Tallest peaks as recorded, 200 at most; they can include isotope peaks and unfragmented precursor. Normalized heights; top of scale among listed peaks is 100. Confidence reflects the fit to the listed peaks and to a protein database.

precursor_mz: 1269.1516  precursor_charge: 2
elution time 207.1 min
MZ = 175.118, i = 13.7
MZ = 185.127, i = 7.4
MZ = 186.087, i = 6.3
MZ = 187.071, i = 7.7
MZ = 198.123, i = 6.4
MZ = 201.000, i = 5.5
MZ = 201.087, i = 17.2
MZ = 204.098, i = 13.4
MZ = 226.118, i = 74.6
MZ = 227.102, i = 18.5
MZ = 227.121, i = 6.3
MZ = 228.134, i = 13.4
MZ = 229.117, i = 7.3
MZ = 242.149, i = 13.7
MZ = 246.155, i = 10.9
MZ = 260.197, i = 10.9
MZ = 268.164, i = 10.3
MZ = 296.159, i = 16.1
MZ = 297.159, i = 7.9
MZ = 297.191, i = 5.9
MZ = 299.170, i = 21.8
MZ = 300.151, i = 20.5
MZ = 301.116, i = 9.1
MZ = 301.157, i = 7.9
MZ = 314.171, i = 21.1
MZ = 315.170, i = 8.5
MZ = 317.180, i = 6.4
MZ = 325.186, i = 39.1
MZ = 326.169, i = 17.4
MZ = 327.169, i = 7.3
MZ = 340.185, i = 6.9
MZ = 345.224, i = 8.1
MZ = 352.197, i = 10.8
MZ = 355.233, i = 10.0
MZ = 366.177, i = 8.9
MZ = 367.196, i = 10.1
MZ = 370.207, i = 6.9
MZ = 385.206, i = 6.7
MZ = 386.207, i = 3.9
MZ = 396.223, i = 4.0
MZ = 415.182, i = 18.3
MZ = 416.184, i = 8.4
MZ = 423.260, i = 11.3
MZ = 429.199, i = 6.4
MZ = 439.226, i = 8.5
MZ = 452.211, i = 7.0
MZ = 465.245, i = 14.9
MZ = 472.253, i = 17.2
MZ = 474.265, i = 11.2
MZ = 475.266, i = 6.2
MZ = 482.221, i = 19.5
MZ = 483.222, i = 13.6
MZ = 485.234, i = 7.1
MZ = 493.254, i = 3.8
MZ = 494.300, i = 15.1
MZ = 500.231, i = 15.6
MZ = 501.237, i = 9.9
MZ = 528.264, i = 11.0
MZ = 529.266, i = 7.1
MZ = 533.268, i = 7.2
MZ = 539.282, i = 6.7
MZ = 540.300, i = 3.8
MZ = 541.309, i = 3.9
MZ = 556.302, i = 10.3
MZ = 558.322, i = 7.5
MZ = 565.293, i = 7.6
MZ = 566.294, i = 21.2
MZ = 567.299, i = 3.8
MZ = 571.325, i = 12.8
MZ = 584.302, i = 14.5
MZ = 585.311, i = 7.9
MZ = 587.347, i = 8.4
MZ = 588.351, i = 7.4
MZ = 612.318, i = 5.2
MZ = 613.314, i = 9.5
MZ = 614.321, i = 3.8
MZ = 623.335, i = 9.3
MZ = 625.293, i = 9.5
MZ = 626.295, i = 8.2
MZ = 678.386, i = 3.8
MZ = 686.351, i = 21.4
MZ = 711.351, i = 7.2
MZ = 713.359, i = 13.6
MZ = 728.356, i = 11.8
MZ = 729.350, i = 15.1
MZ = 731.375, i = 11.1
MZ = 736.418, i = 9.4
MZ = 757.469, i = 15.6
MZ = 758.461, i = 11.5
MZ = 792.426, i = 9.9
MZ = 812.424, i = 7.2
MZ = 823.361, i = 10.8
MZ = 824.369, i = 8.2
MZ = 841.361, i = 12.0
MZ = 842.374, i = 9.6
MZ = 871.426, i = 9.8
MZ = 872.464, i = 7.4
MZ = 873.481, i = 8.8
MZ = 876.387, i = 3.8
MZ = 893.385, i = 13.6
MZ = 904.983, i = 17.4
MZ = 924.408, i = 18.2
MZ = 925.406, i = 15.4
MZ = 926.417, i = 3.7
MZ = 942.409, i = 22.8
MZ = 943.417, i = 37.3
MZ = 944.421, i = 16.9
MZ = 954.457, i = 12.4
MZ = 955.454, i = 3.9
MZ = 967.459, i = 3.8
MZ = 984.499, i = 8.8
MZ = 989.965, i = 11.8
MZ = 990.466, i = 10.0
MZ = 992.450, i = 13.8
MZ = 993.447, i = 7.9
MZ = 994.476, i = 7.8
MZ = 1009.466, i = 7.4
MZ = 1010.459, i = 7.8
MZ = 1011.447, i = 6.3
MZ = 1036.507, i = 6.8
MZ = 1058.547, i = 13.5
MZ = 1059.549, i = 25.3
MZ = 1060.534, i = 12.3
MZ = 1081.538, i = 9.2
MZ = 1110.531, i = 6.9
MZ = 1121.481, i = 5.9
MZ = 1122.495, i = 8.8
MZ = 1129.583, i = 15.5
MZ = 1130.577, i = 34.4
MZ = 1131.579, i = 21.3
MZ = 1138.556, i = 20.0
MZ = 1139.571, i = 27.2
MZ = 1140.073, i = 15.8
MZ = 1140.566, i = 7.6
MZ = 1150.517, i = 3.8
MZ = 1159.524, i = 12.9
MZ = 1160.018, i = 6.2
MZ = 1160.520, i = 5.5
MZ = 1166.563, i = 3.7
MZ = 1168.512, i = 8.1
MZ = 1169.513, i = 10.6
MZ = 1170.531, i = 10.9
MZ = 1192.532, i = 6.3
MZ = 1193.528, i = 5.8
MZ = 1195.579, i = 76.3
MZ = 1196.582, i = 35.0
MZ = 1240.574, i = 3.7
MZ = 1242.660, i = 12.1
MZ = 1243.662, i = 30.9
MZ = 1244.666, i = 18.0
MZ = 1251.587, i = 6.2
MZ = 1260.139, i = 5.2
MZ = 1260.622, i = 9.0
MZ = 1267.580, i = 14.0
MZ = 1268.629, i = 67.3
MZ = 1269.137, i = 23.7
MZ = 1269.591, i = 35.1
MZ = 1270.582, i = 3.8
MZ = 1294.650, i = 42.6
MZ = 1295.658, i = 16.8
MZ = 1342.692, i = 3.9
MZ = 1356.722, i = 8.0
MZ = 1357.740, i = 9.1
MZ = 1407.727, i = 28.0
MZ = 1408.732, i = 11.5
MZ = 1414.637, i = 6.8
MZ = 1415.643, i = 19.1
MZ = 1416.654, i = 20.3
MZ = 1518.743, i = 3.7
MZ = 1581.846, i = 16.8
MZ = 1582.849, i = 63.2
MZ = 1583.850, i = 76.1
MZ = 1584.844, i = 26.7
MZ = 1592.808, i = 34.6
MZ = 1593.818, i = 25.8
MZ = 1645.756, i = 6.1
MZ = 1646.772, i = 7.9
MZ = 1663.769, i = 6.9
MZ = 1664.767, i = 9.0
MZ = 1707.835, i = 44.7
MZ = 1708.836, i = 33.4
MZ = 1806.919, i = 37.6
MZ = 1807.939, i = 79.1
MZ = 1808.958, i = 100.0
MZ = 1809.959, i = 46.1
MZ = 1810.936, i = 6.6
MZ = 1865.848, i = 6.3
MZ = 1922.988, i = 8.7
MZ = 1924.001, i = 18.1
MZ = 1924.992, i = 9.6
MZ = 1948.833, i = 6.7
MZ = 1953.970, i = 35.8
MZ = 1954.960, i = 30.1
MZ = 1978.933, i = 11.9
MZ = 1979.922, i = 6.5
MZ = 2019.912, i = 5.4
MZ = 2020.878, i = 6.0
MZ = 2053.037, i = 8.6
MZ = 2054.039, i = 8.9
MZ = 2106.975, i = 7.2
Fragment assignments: y2+ +LK at 260.197; y3+ +Y at 423.260; y4+ +A at 494.300; y5+ +E at 623.335; y6+ +L at 736.418; y9+ +SEE at 1081.538; y10+ +G at 1138.556; y11+ +G at 1195.579; y12+ +V at 1294.650; y13+ +L at 1407.727; y15+ +GQ at 1592.808; y16+ +D at 1707.835; y17+ +V at 1806.919; y18+ +F at 1953.970; y19+ +V at 2053.037; y21++ +PQ at 1139.571; b5+ at 485.234; b6+ +V at 584.302; b7+ +F at 731.375; b13+ at 1342.692; y14-NH3+ at 1518.743; y21-H2O++ at 1130.577; b6-H2O+ at 566.294; b7-H2O+ at 713.359; b8-H2O+ at 812.424; prec-H2O++ at 1260.139; prec-NH3++ at 1260.622; prec++ at 1269.137; int. LEA-H2O at 296.159; int. GQL at 299.170; int. LEA at 314.171; int. PQV at 325.186; int. APQV at 396.223; int. PQVF at 472.253; int. QVFV at 474.265; int. PQVFV at 571.325; int. PQVFVD at 686.351; int. QVFV isotope at 475.266; b6-H2O+ isotope at 567.299; b6+ isotope at 585.311; y21++ isotope at 1140.073; y21++ 2nd isotope at 1140.566; y11+ isotope at 1196.582; y12+ isotope at 1295.658; y13+ isotope at 1408.732; y15+ isotope at 1593.818; y16+ isotope at 1708.836; y18+ isotope at 1954.960; y19+ isotope at 2054.039
Leading candidate: TSAPQVFVDGQLVGGSEELEAYLK
Reliability: high
Formula: C113H177N27O39
Calculated mass: 2536.2697 Da
Bond coverage: 16 of 23
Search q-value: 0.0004

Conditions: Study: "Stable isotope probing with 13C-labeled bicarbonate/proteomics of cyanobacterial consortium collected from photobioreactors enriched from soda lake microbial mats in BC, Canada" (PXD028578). Proteolysis was carried out with trypsin. Instrument and fragmentation method: Q Exactive, HCD.